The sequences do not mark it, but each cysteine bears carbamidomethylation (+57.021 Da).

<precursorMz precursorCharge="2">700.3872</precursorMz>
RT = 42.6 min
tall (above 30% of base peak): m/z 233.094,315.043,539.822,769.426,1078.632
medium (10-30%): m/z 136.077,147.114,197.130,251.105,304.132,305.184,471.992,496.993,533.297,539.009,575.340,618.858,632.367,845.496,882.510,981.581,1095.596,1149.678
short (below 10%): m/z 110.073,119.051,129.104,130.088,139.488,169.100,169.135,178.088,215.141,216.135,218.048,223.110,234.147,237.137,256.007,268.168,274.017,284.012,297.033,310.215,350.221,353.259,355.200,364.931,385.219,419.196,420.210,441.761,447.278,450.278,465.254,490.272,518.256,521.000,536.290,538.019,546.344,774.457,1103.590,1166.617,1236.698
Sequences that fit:
- YSAPVIHVLDASK (confidence 0.99)
Chemical formula: C64H102N16O19
Calculated mass: 1398.7507 Da
Taxon: Homo sapiens
Neutral mass: 1398.760 Da
Order taken from the database: none
Identified fragments: y10 2+ 539.822, y7 769.426, y10 1078.632, b2-H2O 233.094, y11 2+ 575.340, b3-H2O 304.132, y8 882.510, Y immonium 136.077, y3 305.184, PV internal 197.130, y6 632.367, y5 533.297, y9 981.581, y1 147.114, y11 1149.678, b2 251.105, y12 2+ 618.858, b10 1095.596, y8 2+ 441.761, PV-CO internal 169.135, HV internal 237.137, y4 420.210, a2 223.110, y2 234.147, y12 1236.698, PVIHV internal 546.344, y1-H2O 129.104, y7 2+ 385.219, PVI internal 310.215, y1-NH3 130.088, VIH internal 350.221, PVIH internal 447.278, b4 419.196, APV internal 268.168, a5 490.272, b11 1166.617, b5 518.256, H immonium 110.073, SAPV internal 355.200, AP internal 169.100, y2-H2O 216.135

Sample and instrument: Sample origin: Homo sapiens. Digestion: trypsin. Fragmented by HCD.